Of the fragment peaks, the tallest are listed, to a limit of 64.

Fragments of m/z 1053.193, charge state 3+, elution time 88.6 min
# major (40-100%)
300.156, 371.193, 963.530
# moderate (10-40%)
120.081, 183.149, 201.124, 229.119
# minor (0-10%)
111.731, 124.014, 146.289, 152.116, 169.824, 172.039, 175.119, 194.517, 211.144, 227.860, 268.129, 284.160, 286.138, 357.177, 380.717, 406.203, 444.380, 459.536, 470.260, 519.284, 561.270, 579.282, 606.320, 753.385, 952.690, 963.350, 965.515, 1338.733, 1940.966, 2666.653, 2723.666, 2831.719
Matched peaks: {"y9": 963.530, "b3": 300.156, "b4": 371.193, "b2": 229.119, "a2": 201.124, "imm F": 120.081, "internal-IP-CO": 183.149, "y7": 753.385, "internal-PTSFQ": 561.270, "y4": 406.203, "y1": 175.119, "internal-IP": 211.144, "internal-PTS-H2O": 268.129, "internal-PTS": 286.138, "b5": 470.260, "y6": 606.320, "y5": 519.284}
Peptide: DIAAVPTSFQTSIAC(cam)EEFNIPIFSLSSGR (0.90)
Modifications: carbamidomethylation on C15
Formula: C140H217N35O46S
Theoretical neutral mass: 3156.5438 Da
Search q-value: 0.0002
Source protein: Ribose-5-phosphate isomerase A (rpiA, A0AA87TEU0)
Position in protein: 60-88
Residues the ladder does not order: D1-I2, P6-I20, P21-I22, S26-G28

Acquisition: Experimental condition: material: cell pellet. Digestion: trypsin. Instrument of acquisition: Q Exactive.